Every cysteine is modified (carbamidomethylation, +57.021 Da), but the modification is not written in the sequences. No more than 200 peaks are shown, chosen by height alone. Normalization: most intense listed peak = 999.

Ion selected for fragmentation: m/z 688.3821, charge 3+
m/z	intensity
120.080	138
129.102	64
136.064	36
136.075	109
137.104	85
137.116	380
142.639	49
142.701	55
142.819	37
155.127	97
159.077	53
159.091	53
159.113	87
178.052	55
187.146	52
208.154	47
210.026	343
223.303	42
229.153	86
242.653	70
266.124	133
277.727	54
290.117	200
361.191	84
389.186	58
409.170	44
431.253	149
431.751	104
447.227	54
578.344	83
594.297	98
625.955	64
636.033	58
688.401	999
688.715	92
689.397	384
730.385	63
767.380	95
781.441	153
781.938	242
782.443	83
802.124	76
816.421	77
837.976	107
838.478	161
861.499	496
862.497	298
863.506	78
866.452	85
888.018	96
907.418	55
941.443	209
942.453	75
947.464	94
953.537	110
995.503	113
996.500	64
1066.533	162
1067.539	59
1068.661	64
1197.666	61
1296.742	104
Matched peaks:
  120.08 imm F
  136.08 imm Y
  137.12 y_1-H2O
  155.13 y_1
  159.08 b_2
  208.15 internal-AK[+8.0142]
  266.12 internal-HQ
  290.12 b_3
  361.19 a_4
  389.19 b_4
  431.25 y_7 2+
  431.75 y_7 2+ isotope
  447.23 internal-PSVY
  578.34 y_4
  594.30 internal-PSVYF
  767.38 b_7
  781.44 y_13 2+
  781.94 y_13 2+ isotope
  782.44 y_13 2+ 2nd isotope
  816.42 b_15-NH3 2+
  837.98 y_14 2+
  838.48 y_14 2+ isotope
  861.50 y_7
  862.50 y_7 isotope
  863.51 y_7 2nd isotope
  866.45 b_8
  995.50 b_9
  996.50 b_9 isotope
  1066.53 b_10
  1067.54 b_10 isotope
  1068.66 y_9
  1197.67 y_10
  1296.74 y_11
Potential peptides: {"TGMVIHQVEAK[+8.0142]PSVYFIK[+8.0142]": "99%"}
Theoretical neutral mass: 2062.1256 Da | Precursor mass error: -0.6 ppm | Intensity explained: 54% | Cleavages seen: 11 of 17 | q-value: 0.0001 | Neutral mass: 2062.124 Da | Order not fixed by the main ion series: T1-G2, H6-Q7, P12-V14, Y15-I17

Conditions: Species sampled: Homo sapiens. Conditions of this sample: strain: HEK293T; material: cells; extract: FLAG pull-down of PP7-tagged RNA. Proteolysis was carried out with trypsin. Instrument and fragmentation method: Orbitrap Fusion, HCD.